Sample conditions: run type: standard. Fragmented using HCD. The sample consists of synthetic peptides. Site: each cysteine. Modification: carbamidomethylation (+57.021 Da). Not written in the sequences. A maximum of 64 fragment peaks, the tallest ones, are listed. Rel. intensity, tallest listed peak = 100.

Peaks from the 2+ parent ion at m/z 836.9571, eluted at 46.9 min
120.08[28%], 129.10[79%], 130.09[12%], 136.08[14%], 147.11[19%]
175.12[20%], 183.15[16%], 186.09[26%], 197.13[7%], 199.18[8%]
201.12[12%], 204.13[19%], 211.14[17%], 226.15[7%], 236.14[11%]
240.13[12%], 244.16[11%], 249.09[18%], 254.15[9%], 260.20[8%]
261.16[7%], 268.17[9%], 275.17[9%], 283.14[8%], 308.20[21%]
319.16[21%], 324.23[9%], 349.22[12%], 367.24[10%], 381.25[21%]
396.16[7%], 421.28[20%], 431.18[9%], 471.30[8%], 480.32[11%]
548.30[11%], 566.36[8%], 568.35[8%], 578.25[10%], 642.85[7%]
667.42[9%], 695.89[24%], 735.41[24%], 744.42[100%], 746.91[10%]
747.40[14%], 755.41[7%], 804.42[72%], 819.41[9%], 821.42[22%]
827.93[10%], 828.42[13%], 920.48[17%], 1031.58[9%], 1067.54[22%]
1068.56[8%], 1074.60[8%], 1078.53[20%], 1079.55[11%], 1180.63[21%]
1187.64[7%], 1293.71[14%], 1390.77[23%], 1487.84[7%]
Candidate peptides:
  ANPPLLFVSWTKDGK (0.99)
Modified residues: none
Chemical formula: C79H121N19O21
Theoretical neutral mass: 1671.8984 Da
Explained intensity: 59%
Bonds covered: 11 of 14
Neutral mass: 1671.900 Da
Order not shown by the fragments: A1-N2, S9-W10, T11-K12
Peak identities:
- 120.08: imm. F
- 129.10: y1-H2O
- 130.09: y1-NH3
- 147.11: y1
- 183.15: int. PL-CO
- 186.09: b2
- 204.13: y2
- 211.14: int. PL
- 261.16: int. LF
- 283.14: b3
- 308.20: int. PPL
- 319.16: y3
- 324.23: int. PLL
- 421.28: int. PPLL
- 471.30: int. PLLF
- 548.30: y5
- 568.35: int. PPLLF
- 667.42: int. PPLLFV
- 695.89: y12^2+
- 735.41: b7-H2O
- 744.42: y13^2+
- 821.42: y7
- 827.93: precursor-H2O^2+
- 920.48: y8
- 1067.54: y9
- 1180.63: y10
- 1293.71: y11
- 1390.77: y12
- 1487.84: y13